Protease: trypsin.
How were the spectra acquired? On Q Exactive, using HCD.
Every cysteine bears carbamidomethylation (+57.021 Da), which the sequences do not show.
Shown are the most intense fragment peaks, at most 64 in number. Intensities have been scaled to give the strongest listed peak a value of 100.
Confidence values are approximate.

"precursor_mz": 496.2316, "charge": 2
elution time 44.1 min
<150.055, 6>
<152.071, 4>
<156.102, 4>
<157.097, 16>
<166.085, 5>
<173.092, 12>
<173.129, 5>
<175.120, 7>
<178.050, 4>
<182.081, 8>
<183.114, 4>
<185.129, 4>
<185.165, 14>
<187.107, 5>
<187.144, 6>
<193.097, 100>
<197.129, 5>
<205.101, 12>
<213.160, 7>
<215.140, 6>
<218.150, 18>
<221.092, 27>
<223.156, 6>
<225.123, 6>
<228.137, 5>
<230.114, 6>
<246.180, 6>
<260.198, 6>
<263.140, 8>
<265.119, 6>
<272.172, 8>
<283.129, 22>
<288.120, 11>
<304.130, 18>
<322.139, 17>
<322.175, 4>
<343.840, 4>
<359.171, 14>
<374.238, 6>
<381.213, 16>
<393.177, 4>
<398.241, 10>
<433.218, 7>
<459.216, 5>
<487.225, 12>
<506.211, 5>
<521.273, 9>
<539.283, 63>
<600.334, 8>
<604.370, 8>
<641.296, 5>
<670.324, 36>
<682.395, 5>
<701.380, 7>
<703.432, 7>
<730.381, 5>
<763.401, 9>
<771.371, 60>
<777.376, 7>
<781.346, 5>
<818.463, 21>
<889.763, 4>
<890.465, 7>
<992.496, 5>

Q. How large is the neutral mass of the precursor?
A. The value is 990.449 Da, the product of (m/z − 1.00728) and 2.

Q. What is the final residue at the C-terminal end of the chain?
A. That is lysine (K).

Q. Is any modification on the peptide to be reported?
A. No, there is none to report.

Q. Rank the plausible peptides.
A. GYTMGTYAK
Match probability: 0.99

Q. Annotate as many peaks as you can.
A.
193.097 a2
539.283 y5
771.371 y7
670.324 y6
221.092 b2
218.150 y2
304.130 b3-H2O
322.139 b3
381.213 y3
487.225 precursor-H2O++
521.273 y5-H2O
265.119 int(YT)
393.177 int(GTYA)

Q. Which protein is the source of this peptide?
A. Outer membrane protein c (oprC, O66812), residues 296 to 304.

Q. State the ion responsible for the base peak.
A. That peak, m/z 193.097, is a2: the first 2 residues (GY), charge 1+, minus CO.

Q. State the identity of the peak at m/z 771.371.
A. The ion y7 gives the peak at m/z 771.371; it corresponds to the last 7 residues (TMGTYAK), charge 1+.

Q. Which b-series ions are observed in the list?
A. b2 and b3.